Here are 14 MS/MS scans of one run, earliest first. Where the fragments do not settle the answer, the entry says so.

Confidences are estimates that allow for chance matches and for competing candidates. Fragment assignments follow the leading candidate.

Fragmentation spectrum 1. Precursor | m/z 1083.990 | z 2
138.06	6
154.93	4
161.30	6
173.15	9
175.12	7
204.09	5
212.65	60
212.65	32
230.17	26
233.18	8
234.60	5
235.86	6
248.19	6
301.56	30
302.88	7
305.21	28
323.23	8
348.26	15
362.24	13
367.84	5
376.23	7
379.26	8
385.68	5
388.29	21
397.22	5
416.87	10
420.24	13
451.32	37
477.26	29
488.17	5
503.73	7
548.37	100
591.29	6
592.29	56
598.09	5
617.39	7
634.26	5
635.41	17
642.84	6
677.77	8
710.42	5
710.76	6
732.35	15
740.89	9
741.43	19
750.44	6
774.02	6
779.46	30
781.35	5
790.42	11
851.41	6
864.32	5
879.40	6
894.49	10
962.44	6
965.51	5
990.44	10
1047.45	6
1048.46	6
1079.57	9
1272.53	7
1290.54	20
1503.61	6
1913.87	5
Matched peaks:
305.21  intact tag
362.24  b1+
451.32  y1+
477.26  b2+
548.37  y2+
592.29  b3+
617.39  y3-H2O+
635.41  y3+
732.35  b5-H3PO4+
779.46  y5+
894.49  y6+
990.44  b7-H3PO4+
1047.45  b8-H3PO4+
1048.46  b8-H3PO4+ isotope
1079.57  y8+
1290.54  b10-H3PO4+
Proposed peptide: [TMTpro]-GDDAS[Phospho]EEGQN[Deamidated]GSSPK[TMTpro] (strong)
Elemental formula: C72[13C]14H138N19[15N]4O39P | Calculated monoisotopic mass: 2165.9611 Da | Cleavages seen: 9 of 14 | From protein: Alpha-adducin (Add1, Q9QYC0) | Position in protein: 453-467

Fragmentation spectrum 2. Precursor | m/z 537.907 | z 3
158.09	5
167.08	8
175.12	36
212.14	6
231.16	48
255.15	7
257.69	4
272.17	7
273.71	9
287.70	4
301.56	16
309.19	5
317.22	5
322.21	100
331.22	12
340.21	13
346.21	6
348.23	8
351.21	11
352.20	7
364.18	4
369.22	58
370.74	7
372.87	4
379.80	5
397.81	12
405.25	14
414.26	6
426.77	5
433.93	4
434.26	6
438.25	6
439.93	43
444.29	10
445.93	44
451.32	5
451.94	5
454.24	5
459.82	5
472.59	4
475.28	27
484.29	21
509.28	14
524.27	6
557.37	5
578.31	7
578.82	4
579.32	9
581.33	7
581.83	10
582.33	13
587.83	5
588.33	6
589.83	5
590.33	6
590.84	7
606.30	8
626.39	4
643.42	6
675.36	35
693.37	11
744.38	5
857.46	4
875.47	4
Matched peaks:
158.09  y1-NH3+
175.12  y1+
231.16  b1++
255.15  y2-NH3+
272.17  y2+
287.70  b2++
322.21  b3-H3PO4++
351.21  y3-H2O+
352.20  y3-NH3+
369.22  y3+
370.74  b4-H3PO4++
438.25  y4-H3PO4+
454.24  b5-H3PO4++
509.28  y5-H3PO4+
557.37  b2-NH3+
643.42  b3-H3PO4+
Proposed peptide: [TMTpro]-RLS[Phospho]PS[Phospho]AS[Phospho]PPR (strong)
Elemental formula: C53[13C]7H106N17[15N]2O26P3 | Calculated monoisotopic mass: 1610.6945 Da | Cleavages seen: 5 of 9 | From protein: Serine/arginine repetitive matrix protein 1 (Srrm1, Q52KI8) | Position in protein: 385-394

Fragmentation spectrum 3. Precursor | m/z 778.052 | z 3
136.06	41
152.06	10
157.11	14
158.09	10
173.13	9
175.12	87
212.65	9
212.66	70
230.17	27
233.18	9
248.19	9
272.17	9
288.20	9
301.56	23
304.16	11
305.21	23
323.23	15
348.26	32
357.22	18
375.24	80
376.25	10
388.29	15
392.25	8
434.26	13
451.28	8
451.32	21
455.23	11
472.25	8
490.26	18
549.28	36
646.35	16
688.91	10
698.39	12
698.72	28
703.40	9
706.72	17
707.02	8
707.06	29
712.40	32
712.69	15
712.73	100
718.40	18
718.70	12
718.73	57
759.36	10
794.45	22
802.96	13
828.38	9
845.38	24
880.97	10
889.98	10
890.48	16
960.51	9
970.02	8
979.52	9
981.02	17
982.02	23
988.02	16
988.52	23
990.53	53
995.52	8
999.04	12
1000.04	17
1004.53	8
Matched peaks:
157.11  y1-H2O+
158.09  y1-NH3+
175.12  y1+
288.20  y2+
305.21  intact tag
357.22  y3-H2O+
375.24  y3+
434.26  b1+
472.25  y4-H2O+
490.26  y4+
549.28  b2+
688.91  b7-H3PO4++
759.36  y7-H3PO4+
Proposed peptide: [TMTpro]-EDAVRK[TMTpro]S[Phospho]AS[Phospho]EDSIR as its M+1 isotope (moderate); [TMTpro]-EDAVRK[TMTpro]S[Phospho]ASEDS[Phospho]IR as its M+1 isotope (very weak)
From protein: Sodium channel protein type 2 subunit alpha (Scn2a, B1AWN6) | Position in protein: 520-533

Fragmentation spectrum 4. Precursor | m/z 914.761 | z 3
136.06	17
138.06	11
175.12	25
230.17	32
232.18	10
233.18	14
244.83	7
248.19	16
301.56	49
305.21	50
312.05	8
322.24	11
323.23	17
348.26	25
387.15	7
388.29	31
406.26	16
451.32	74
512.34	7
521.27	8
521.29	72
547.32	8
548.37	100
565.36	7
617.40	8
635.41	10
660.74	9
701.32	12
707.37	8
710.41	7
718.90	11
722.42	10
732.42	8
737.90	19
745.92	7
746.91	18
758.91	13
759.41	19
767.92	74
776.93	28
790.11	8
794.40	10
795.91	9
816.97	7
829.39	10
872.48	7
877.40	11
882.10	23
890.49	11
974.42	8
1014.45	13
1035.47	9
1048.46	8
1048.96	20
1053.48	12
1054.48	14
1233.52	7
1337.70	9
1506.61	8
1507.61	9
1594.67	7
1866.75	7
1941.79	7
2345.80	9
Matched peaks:
305.21  intact tag
387.15  internal-PSSD
406.26  b1+
451.32  y1+
521.29  b2+
548.37  y2+
617.40  y3-H2O+
635.41  y3+
707.37  b3+
732.42  y4-H2O+
794.40  b4+
795.91  y13-H3PO4++
877.40  b14++
890.49  y6-H3PO4+
1035.47  b7-H2O+
1048.46  b18-H3PO4++
1048.96  b18-H3PO4++ isotope
1053.48  b7+
1054.48  b7+ isotope
Proposed peptide: [TMTpro]-TDWSSGDASRPSSDS[Phospho]ADSPK[TMTpro] as its M+1 isotope (weak); [TMTpro]-TDWSSGDASRPSSDSADS[Phospho]PK[TMTpro] as its M+1 isotope (very weak)
From protein: Rho guanine nucleotide exchange factor 12 (Arhgef12, Q8R4H2) | Position in protein: 292-311

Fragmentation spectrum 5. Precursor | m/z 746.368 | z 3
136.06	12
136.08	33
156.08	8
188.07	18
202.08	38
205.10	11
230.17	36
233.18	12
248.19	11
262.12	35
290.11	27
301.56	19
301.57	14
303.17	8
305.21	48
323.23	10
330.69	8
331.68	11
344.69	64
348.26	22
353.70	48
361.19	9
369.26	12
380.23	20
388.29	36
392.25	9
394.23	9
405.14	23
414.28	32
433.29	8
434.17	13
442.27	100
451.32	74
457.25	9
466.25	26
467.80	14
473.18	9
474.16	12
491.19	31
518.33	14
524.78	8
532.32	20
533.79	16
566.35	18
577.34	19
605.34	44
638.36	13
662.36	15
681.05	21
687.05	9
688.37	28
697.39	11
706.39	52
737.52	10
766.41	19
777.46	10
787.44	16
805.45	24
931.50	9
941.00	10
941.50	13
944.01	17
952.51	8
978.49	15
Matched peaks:
305.21  intact tag
369.26  b1++
433.29  b2++
451.32  y1+
467.80  b3-H3PO4++
532.32  b4-H3PO4++
566.35  y2+
638.36  b6-H3PO4++
697.39  y3+
737.52  b1+
766.41  y4-H3PO4+
978.49  y6-H3PO4+
Proposed peptide: [TMTpro]-K[TMTpro]QS[Phospho]EPN[Deamidated]S[Phospho]MDK[TMTpro] (moderate); [TMTpro]-K[TMTpro]QS[Phospho]EPNS[Phospho]MDK[TMTpro] as its M+1 isotope (very weak)
From protein: Sodium-driven chloride bicarbonate exchanger (Slc4a10, Q5DTL9) | Position in protein: 245-254

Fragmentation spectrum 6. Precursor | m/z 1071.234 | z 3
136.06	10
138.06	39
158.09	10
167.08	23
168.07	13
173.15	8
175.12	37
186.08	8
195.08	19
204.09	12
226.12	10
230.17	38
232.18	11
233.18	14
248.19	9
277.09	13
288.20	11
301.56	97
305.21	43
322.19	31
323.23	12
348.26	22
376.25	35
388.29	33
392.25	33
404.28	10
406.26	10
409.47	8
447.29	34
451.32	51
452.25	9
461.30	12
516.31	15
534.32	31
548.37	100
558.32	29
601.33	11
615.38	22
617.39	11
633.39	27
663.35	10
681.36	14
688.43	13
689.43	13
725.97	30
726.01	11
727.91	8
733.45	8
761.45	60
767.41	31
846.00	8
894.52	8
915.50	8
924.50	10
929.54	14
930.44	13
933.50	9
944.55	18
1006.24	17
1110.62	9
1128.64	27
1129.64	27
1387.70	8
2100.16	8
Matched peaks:
305.21  intact tag
348.26  a1+
376.25  b1+
447.29  b2+
451.32  y1+
516.31  b3-H2O+
534.32  b3+
548.37  y2+
615.38  b4-H2O+
617.39  y3-H3PO4+
633.39  b4+
663.35  y9++
688.43  y4-H3PO4+
689.43  y4-H3PO4+ isotope
733.45  a5+
761.45  b5+
929.54  b7+
944.55  y6-H3PO4+
1128.64  y8-H3PO4+
1129.64  y8-H3PO4+ isotope
Proposed peptide: [TMTpro]-AASVQPATASK[TMTpro]S[Phospho]PVPSQQAS[Phospho]PK[TMTpro] as its M+2 isotope (weak); [TMTpro]-AASVQPAT[Phospho]ASK[TMTpro]SPVPSQQAS[Phospho]PK[TMTpro] as its M+2 isotope (very weak); [TMTpro]-AASVQPATAS[Phospho]K[TMTpro]SPVPSQQAS[Phospho]PK[TMTpro] as its M+2 isotope (very weak)
From protein: Protein piccolo (Pclo, Q9QYX7) | Position in protein: 606-627

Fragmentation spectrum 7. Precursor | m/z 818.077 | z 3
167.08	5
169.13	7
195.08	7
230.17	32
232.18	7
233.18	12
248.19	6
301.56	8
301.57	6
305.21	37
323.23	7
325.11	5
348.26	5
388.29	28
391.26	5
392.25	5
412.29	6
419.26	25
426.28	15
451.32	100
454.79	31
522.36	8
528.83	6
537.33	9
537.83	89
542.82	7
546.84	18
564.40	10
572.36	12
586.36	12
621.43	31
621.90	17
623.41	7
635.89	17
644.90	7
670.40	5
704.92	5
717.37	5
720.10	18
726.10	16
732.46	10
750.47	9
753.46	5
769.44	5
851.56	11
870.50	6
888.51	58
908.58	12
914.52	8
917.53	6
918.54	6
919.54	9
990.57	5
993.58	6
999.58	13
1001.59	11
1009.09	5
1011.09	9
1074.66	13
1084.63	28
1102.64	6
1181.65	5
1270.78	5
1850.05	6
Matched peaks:
305.21  intact tag
391.26  a1+
419.26  b1+
426.28  b2++
451.32  y1+
454.79  b3++
537.83  b5-H3PO4++
564.40  y2+
586.36  b6-H3PO4++
621.43  y3+
635.89  b7-H3PO4++
732.46  y4-H2O+
750.47  y4+
851.56  b2+
908.58  b3+
1074.66  b5-H3PO4+
1270.78  b7-H3PO4+
Proposed peptide: [TMTpro]-NK[TMTpro]GPS[Phospho]PVS[Phospho]S[Phospho]EGIK[TMTpro] (very strong)
Elemental formula: C79[13C]21H172N19[15N]6O38P3 | Calculated monoisotopic mass: 2451.2035 Da | Cleavages seen: 7 of 12 | From protein: Solute carrier family 12 member 5 (Slc12a5, Q91V14) | Position in protein: 1040-1052

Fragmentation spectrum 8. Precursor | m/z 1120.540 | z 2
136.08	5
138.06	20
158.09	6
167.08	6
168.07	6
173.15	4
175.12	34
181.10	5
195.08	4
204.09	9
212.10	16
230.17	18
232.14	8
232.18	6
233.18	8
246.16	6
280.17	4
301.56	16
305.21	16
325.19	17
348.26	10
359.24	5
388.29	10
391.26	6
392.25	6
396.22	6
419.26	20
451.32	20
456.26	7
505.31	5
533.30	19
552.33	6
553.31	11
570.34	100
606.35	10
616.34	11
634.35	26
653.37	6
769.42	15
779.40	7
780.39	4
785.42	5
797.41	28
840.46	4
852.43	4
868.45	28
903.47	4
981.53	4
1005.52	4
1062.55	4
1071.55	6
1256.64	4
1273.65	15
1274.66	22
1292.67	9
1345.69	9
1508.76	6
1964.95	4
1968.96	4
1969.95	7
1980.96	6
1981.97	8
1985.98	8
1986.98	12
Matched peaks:
136.08  Imm-Y
158.09  y1-NH3+
175.12  y1+
212.10  internal-PN
246.16  y2+
305.21  intact tag
325.19  internal-PNL
359.24  y3+
391.26  a1+
396.22  internal-PNLA
419.26  b1+
456.26  y4-NH3+
505.31  a2+
533.30  b2+
553.31  y5-NH3+
570.34  y5+
606.35  a3+
616.34  b3-H2O+
634.35  b3+
653.37  y6-H3PO4+
769.42  a4+
779.40  b4-H2O+
780.39  b4-NH3+
797.41  b4+
840.46  a5+
868.45  b5+
903.47  y8-H3PO4+
1273.65  y12-H3PO4+
1274.66  y12-H3PO4+ isotope
Proposed peptide: [TMTpro]-NNTYAPTATSYT[Phospho]PNLAR as its M+1 isotope (very strong)
Elemental formula: C88[13C]7H149N24[15N]2O34P | Calculated monoisotopic mass: 2238.0643 Da | Cleavages seen: 9 of 16 | From protein: Gamma-aminobutyric acid receptor subunit alpha-1 (Gabra1, P62812) | Position in protein: 364-380

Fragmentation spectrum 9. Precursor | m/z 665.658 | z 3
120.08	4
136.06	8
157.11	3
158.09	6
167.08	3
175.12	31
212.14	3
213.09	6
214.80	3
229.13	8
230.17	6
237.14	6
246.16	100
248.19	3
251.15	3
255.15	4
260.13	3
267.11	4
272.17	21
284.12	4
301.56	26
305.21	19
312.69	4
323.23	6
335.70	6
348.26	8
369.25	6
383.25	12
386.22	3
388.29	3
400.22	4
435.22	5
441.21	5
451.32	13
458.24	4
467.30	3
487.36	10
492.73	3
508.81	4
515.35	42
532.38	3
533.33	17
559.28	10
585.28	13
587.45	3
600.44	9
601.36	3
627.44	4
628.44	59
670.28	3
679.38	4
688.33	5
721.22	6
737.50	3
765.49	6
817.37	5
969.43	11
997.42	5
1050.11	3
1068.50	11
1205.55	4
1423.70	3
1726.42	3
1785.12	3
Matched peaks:
157.11  y1-H2O+
158.09  y1-NH3+
175.12  y1+
213.09  internal-PD
229.13  y2-NH3+
237.14  internal-HV
246.16  y2+
251.15  internal-LH
284.12  internal-PDA
305.21  intact tag
383.25  b4++
441.21  y4-NH3+
458.24  y4+
467.30  b6-H3PO4++
487.36  a2+
515.35  b2+
559.28  y5+
600.44  a3+
628.44  b3+
688.33  y6+
737.50  a4+
765.49  b4+
817.37  y7+
Proposed peptide: [TMTpro]-PLLHVS[Phospho]M[Oxidation]EETPDAR (very strong)
Elemental formula: C76[13C]7H137N20[15N]2O30PS | Calculated monoisotopic mass: 1993.9505 Da | Cleavages seen: 9 of 13 | From protein: Capping protein inhibiting regulator of actin like (Cracdl, E9Q3M9) | Position in protein: 272-285

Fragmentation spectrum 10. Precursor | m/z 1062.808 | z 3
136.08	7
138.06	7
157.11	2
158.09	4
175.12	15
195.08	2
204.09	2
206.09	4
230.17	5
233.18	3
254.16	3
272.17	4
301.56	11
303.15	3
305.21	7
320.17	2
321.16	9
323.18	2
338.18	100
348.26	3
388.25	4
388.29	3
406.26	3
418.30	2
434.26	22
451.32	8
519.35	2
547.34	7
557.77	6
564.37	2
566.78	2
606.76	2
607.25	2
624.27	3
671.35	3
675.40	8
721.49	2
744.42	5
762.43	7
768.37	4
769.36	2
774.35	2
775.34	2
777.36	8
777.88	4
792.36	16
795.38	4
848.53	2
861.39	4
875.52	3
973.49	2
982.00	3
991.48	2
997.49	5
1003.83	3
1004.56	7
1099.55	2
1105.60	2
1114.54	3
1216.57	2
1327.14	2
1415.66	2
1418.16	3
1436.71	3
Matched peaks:
136.08  Imm-Y
157.11  y1-H2O+
158.09  y1-NH3+
175.12  y1+
254.16  internal-PR
305.21  intact tag
320.17  y2-H2O+
321.16  y2-NH3+
338.18  y2+
406.26  a1+
434.26  b1+
519.35  a2+
547.34  b2+
557.77  y10-H3PO4++
606.76  y10++
607.25  y5-NH3+
624.27  y5+
675.40  b3+
744.42  b4-H2O+
762.43  b4+
774.35  y7-H2O+
775.34  y7-NH3+
792.36  y7+
861.39  y8-H3PO4+
875.52  b5+
1004.56  b6+
1105.60  b7+
1114.54  y10-H3PO4+
1436.71  b10+
Proposed peptide: [TMTpro]-EIQSLETSEDQLS[Phospho]EPRS[Phospho]PANGDYR as its M+1 isotope (strong); [TMTpro]-EIQSLETS[Phospho]EDQLSEPRS[Phospho]PANGDYR as its M+1 isotope (very weak)
Elemental formula: C120[13C]7H204N34[15N]2O55P2 | Calculated monoisotopic mass: 3184.3924 Da | Cleavages seen: 13 of 23 | From protein: Transmembrane protein 108 (Tmem108, Q8BHE4) | Position in protein: 526-549

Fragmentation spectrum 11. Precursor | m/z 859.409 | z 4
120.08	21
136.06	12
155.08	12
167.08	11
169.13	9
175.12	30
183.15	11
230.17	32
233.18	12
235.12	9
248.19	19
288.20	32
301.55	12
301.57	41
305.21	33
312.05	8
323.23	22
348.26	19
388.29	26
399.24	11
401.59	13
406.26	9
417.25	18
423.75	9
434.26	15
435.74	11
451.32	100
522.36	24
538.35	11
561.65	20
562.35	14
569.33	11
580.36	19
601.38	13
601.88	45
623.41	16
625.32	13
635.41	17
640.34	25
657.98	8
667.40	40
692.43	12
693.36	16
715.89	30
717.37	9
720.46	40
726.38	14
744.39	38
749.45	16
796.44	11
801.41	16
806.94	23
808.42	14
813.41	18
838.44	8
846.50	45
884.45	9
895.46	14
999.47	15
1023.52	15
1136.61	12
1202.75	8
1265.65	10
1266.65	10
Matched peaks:
120.08  Imm-F
305.21  intact tag
406.26  b1+
423.75  b4++
451.32  y1+
562.35  y2-H2O+
580.36  y2+
667.40  y3+
715.89  b10++
796.44  y4+
806.94  b12-H3PO4++
Proposed peptide: [TMTpro]-THFRPISASELS[Phospho]PGGGS[Phospho]ESEFESEK[TMTpro] as its M+1 isotope (weak); [TMTpro]-THFRPISASELS[Phospho]PGGGSES[Phospho]EFESEK[TMTpro] as its M+1 isotope (very weak)

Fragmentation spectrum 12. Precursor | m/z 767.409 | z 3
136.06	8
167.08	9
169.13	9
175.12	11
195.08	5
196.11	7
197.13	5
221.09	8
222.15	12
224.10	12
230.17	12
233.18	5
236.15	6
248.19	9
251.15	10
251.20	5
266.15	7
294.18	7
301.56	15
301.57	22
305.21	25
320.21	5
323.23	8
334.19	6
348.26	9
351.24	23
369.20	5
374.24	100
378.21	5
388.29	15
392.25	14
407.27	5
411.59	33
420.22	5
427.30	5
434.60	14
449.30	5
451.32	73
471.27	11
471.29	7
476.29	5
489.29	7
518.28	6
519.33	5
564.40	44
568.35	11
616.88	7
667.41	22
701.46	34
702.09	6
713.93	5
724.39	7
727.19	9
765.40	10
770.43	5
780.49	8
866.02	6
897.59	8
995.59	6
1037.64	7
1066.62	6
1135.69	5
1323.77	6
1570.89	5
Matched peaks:
294.18  internal-PPV
305.21  intact tag
334.19  internal-PVH
351.24  y3++
407.27  internal-PPVL
449.30  y5++
451.32  y1+
471.29  b2-H3PO4+
519.33  y7-H3PO4++
564.40  y2+
667.41  b4-H3PO4+
701.46  y3+
780.49  b5-H3PO4+
897.59  y5+
995.59  b8-H3PO4+
1037.64  y7-H3PO4+
1066.62  b9-H3PO4+
1323.77  y11-H3PO4+
Proposed peptide: [TMTpro]-S[Phospho]PPVLGSAAAS[Phospho]PVHLK[TMTpro] as its M+1 isotope (very strong)
Elemental formula: C85[13C]14H167N21[15N]4O32P2 | Calculated monoisotopic mass: 2298.2035 Da | Cleavages seen: 4 of 15 | From protein: B-cell CLL/lymphoma 9 protein (Bcl9, Q9D219) | Position in protein: 906-921

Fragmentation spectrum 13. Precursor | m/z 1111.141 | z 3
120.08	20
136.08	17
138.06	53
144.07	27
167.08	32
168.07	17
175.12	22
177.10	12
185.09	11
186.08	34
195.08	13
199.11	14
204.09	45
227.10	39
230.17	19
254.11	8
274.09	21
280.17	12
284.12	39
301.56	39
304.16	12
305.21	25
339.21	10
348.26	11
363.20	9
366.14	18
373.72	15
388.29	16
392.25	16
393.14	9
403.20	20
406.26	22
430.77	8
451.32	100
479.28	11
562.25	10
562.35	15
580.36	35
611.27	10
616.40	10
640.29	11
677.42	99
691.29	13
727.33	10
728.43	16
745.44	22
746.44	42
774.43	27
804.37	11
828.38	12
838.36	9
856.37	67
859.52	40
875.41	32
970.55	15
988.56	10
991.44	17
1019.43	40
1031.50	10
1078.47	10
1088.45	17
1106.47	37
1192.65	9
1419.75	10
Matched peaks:
120.08  Imm-F
136.08  Imm-Y
167.08  internal-SP-H2O
185.09  internal-SP
199.11  internal-PE-CO
227.10  internal-PE
284.12  internal-PEG
305.21  intact tag
339.21  y3++
373.72  y4-H3PO4++
392.25  b1+
451.32  y1+
479.28  b2+
562.35  y2-H2O+
580.36  y2+
640.29  b3+
677.42  y3+
727.33  b4+
746.44  y4-H3PO4+
828.38  a5+
838.36  b5-H2O+
856.37  b5+
859.52  y5-H3PO4+
988.56  y6-H3PO4+
991.44  a6+
1019.43  b6+
1078.47  a7+
1088.45  b7-H2O+
1106.47  b7+
1192.65  y8-H3PO4+
Proposed peptide: [+304.2071]-SSC[+58.0055]SEYSPS[+79.9663]IESDPEGFEIS[+79.9663]PEK[+304.2071] as its M+1 isotope (weak); [+304.2071]-SSC[+58.0055]SEYSPSIES[+79.9663]DPEGFEIS[+79.9663]PEK[+304.2071] as its M+1 isotope (very weak)
From protein: Protein piccolo (Pclo, Q9QYX7) | Position in protein: 1789-1811

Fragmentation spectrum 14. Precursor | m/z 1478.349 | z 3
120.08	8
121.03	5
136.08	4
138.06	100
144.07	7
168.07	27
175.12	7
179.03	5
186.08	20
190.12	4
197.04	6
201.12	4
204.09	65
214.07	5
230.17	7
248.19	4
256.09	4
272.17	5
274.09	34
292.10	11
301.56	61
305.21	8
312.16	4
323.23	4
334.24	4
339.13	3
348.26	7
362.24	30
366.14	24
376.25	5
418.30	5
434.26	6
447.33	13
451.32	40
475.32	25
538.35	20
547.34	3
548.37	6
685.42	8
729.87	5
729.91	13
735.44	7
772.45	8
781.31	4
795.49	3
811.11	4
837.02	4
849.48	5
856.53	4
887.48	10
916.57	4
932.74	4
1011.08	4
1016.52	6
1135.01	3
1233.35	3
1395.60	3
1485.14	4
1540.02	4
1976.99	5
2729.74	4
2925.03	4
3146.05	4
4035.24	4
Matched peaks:
120.08  Imm-F
136.08  Imm-Y
305.21  intact tag
334.24  a1+
362.24  b1+
447.33  a2+
451.32  y1+
475.32  b2+
538.35  y2+
685.42  y3+
735.44  b4+
772.45  y4+
849.48  b6+
887.48  y5+
1016.52  y6+
Proposed peptide: [+304.2071]-GLPYGGSC[+58.0055]GGGIDGGGSSVTTSGEFSNDIT[+79.9663]ELEDSFSK[+304.2071] as its M+2 isotope (very weak); [+304.2071]-GLPYGGSC[+58.0055]GGGIDGGGSS[+79.9663]VTTSGEFSNDITELEDSFSK[+304.2071] as its M+2 isotope (very weak); [+304.2071]-GLPYGGSC[+58.0055]GGGIDGGGS[+79.9663]SVTTSGEFSNDITELEDSFSK[+304.2071] as its M+2 isotope (very weak); [+304.2071]-GLPYGGSC[+58.0055]GGGIDGGGSSVTTS[+79.9663]GEFSNDITELEDSFSK[+304.2071] as its M+2 isotope (very weak)

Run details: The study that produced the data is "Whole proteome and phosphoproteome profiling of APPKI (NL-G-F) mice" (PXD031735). Sample from Mus musculus. Sample conditions: material: brain. Digestion enzyme: trypsin. Instrument and fragmentation method: Q Exactive HF, HCD.